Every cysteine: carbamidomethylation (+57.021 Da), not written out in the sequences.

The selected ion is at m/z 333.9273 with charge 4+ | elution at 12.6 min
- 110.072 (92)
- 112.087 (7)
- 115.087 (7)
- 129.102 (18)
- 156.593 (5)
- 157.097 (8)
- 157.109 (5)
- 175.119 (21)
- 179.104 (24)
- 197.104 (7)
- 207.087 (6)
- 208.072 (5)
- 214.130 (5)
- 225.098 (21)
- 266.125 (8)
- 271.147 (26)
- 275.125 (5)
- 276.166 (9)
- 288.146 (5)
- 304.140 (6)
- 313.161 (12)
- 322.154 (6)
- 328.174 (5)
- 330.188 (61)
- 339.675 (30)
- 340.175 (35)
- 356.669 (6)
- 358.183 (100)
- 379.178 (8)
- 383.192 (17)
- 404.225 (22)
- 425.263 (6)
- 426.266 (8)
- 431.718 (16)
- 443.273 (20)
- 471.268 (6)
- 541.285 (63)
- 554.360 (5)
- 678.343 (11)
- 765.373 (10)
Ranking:
1. RGGSLPSHHQTR: firm
Modified residues: none
Elemental formula: C54H89N23O17
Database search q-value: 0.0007
Organism: Homo sapiens
Residues whose order the peaks leave open: R1-G2, G3-S4
Annotated peaks: 110.07 H immonium | 112.09 R-NH3 immonium | 157.11 y1-H2O | 175.12 y1 | 197.10 b2-NH3 | 207.09 int(SH-H2O) | 214.13 b2 | 225.10 int(SH) | 266.13 int(HQ) | 275.13 int(HH) | 276.17 y2 | 288.15 y7+++ | 304.14 int(PSH-H2O) | 322.15 int(PSH) | 330.19 a4 | 339.68 y5++ | 340.18 b4-H2O | 358.18 b4 | 383.19 y6++ | 404.23 y3 | 431.72 y7++ | 443.27 a5 | 471.27 b5 | 541.29 y4 | 678.34 y5 | 765.37 y6

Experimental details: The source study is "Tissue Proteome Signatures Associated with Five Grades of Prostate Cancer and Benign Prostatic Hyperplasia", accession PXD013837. The origin of the sample is Homo sapiens. Conditions of this sample: material: prostate tissue; clinical group: benign prostatic hyperplasia. The proteins underwent trypsin digestion. The instrument was Q Exactive, and the fragmentation method was HCD.